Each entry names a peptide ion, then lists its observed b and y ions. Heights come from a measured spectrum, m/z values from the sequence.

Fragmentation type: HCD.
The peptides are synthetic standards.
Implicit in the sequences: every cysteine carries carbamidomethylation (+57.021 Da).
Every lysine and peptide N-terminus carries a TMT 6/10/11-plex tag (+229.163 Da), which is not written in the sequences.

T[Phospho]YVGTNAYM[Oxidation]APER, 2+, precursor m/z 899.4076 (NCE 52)
175.12 100 y1
304.16 3 y2
401.21 25 y3
411.18 11 b1
472.25 18 y4
574.25 3 b2

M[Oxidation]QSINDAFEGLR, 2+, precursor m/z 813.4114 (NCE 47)
175.12 100 y1
288.20 9 y2
345.22 81 y3
377.21 7 b1
474.27 10 y4
505.26 3 b2
592.30 5 b3
621.34 7 y5
692.37 82 y6
705.38 2 b4
807.40 6 y7
921.44 4 y8
934.45 3 b6
1005.49 1 b7
1034.53 7 y9
1121.56 6 y10
1249.62 3 y11

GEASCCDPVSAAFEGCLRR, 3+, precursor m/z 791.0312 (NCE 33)
175.12 36 y1
287.19 6 b1
331.18 13 y5^2+
331.22 2 y2
416.23 19 b2
444.30 1 y3
469.24 4 y7^2+
487.27 24 b3
504.76 2 y8^2+
540.27 4 y9^2+
574.30 28 b4
583.79 8 y10^2+
633.32 3 y11^2+
661.36 8 y5
681.85 89 y12^2+
734.33 19 b5
894.36 7 b6
978.43 2 y17^2+
1008.50 3 y8
1009.39 100 b7
1079.54 3 y9
1098.99 3 b18^2+
1166.57 7 y10
1265.64 1 y11
1362.69 5 y12

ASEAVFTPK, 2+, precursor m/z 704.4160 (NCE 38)
301.21 22 b1
376.28 15 y1
388.24 12 b2
473.33 100 y2
517.28 31 b3
574.38 20 y3
588.32 44 b4
687.39 41 b5
721.44 20 y4
820.51 7 y5
834.46 22 b6
891.55 9 y6
935.50 18 b7
1020.59 2 y7
1107.62 4 y8

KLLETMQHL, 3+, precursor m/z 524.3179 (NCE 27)
269.16 22 y2
294.22 2 b1^2+
350.76 1 b2^2+
397.22 1 y3
407.30 3 b3^2+
471.82 6 b4^2+
522.35 12 b5^2+
587.87 23 b6^2+
651.90 100 b7^2+
720.43 5 b8^2+

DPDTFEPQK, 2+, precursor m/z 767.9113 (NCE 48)
345.20 100 b1
376.28 36 y1
442.25 4 b2
504.33 10 y2
557.28 42 b3
601.39 39 y3
658.32 11 b4
730.43 3 y4
805.39 4 b5
934.44 4 b6

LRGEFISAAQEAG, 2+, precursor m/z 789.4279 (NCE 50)
147.08 51 y2
343.25 66 b1
473.29 57 b6^2+
499.36 32 b2
516.81 100 b7^2+
552.32 26 b8^2+
556.38 13 b3
587.84 4 b9^2+
685.42 74 b4
832.49 53 b5
945.57 13 b6
1032.60 26 b7
1103.64 13 b8
1174.68 2 b9

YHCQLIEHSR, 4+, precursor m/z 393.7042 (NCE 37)
175.12 49 y1
200.11 26 y3^2+
262.15 70 y2
265.65 100 b2^2+
321.17 6 y5^2+
345.67 95 b3^2+
399.21 80 y3
409.69 60 b4^2+
466.24 13 b5^2+
528.25 82 y4
530.29 63 b2
641.34 42 y5
690.32 2 b3
754.42 21 y6
882.48 3 y7